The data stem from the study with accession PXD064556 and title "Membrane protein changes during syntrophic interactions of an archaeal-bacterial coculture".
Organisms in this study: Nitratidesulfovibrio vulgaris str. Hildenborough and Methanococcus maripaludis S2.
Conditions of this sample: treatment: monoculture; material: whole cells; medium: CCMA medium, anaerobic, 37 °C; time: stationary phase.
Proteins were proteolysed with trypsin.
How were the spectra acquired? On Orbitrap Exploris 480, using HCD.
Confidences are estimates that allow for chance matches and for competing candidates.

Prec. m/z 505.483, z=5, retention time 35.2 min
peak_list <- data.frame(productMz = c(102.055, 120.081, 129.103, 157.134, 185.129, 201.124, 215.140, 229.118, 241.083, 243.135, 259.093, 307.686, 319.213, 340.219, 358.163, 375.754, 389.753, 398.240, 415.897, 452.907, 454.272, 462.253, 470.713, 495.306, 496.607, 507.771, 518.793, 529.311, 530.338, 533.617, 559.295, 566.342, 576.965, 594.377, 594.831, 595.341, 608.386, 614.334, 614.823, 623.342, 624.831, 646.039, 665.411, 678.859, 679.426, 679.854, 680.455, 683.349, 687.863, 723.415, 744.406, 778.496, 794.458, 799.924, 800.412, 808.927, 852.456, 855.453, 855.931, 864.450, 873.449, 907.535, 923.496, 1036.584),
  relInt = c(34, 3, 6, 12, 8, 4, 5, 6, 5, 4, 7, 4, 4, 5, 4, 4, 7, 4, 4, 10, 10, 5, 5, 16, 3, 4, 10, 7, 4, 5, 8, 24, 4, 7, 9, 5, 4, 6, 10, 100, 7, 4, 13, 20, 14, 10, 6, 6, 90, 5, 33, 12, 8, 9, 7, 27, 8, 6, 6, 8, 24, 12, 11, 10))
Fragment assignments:
- 530.34: y4
- 529.31: y8^2+
- 594.83: y9^2+ +M
- 623.34: y10^2+ +G
- 415.90: y10^3+
- 687.86: y11^2+ +E
- 744.41: y12^2+ +L
- 496.61: y12^3+
- 808.93: y13^2+ +E
- 873.45: y14^2+ +E
- 185.13: b2 +LA
- 495.31: b5 +GRP
- 608.39: b6 +I
- 679.43: b7 +A
- 340.22: b7^2+
- 778.50: b8 +V
- 389.75: b8^2+
- 907.54: b9 +E
- 454.27: b9^2+
- 1036.58: b10 +E
- 518.79: b10^2+
- 129.10: y1-H2O
- 614.33: y10-H2O^2+
- 614.82: y10-NH3^2+
- 678.86: y11-H2O^2+
- 799.92: y13-H2O^2+
- 800.41: y13-NH3^2+
- 864.45: y14-H2O^2+
- 157.13: a2
- 201.12: internal VE-CO
- 215.14: internal EL-CO
- 229.12: internal VE
- 241.08: internal EE-H2O
- 243.14: internal EL
- 259.09: internal EE
- 358.16: internal VEE
- 102.06: E immonium
Ranked matches:
  LAGRPIAVEELEGMEREINRIK (99%)
PTMs: none
Formula: C108H187N33O34S
Theoretical neutral mass: 2522.3639 Da
Stretches of unproven order: L1-A2, G3-P5, E15-I18, N19-K22